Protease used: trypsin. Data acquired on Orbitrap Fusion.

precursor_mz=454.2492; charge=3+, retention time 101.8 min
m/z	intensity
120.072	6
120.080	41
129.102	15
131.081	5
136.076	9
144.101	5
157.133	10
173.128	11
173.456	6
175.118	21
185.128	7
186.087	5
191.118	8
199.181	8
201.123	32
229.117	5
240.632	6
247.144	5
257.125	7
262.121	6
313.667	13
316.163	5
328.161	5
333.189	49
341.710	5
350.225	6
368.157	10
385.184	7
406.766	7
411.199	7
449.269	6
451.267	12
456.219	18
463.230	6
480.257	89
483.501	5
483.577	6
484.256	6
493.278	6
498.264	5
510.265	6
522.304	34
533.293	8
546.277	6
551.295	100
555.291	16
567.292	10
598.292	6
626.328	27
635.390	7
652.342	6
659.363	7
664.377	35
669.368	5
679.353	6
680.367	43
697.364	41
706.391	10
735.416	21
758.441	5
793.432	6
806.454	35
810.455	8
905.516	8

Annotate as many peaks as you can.
551.295	y5+
480.257	y4+
333.189	y3+
697.364	b9+
120.080	Imm-F
806.454	y8+
664.377	y6+
626.328	b8+
735.416	y7+
175.118	y1+
456.219	b6+
555.291	b7+
157.133	internal AL-CO
368.157	b5-NH3+
810.455	b10+
905.516	y9+
257.125	b4+
385.184	b5+
185.128	internal AL
679.353	b9-H2O+
240.632	y4++
463.230	y4-NH3+
316.163	y3-NH3+
186.087	b3+
669.368	a9+
328.161	internal GAQA

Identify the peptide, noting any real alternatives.
AGGAQAVAALAFGTR, near certain

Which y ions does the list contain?
y1, y3, y4, y5, y6, y7, y8 and y9.